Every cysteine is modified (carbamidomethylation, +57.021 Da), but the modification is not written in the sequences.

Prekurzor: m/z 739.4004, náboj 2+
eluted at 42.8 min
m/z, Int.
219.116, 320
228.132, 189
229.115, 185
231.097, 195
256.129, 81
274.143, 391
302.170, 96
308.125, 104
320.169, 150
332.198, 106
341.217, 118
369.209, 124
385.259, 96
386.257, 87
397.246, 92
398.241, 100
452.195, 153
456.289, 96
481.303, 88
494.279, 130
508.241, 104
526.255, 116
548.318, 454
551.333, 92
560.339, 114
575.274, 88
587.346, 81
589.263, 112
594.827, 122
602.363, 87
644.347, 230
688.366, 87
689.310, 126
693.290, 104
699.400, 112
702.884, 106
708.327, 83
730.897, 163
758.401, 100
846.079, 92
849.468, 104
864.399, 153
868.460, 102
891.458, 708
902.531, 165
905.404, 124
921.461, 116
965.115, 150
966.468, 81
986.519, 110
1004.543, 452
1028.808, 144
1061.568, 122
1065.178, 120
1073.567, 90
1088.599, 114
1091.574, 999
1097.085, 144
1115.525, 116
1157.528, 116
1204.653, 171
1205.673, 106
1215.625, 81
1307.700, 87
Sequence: TATLSLDDLYLPR 0.99
PTMs: none
Monoisotopic mass: 1476.7824 Da
Precursor error: +2.6 ppm
Protein: Nucleoside/nucleotide kinase (CCNA_03004, A0A0H3CC04)
Species: Caulobacter vibrioides
Peak identities:
y3 +LPR 385.259
y4 +Y 548.318
y7 +DDL 891.458
y8 +L 1004.543
y9 +S 1091.574
y10 +L 1204.653
b3 +TAT 274.143
b6 +LSL 587.346
y8-H2O 986.519
y9-H2O 1073.567
y11-H2O^2 644.347
b3-H2O 256.129
b4-H2O 369.209
parent-NH3^2 730.897
int. TLS 302.170

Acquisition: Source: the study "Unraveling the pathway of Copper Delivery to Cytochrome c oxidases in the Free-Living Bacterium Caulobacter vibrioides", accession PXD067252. The sample was sourced from Caulobacter vibrioides NA1000. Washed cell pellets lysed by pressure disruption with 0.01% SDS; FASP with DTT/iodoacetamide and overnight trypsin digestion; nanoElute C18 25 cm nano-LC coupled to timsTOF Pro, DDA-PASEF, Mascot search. Recorded for this sample: strain: NA1000; material: whole cells. The proteins had been digested by trypsin. Run on timsTOF Pro.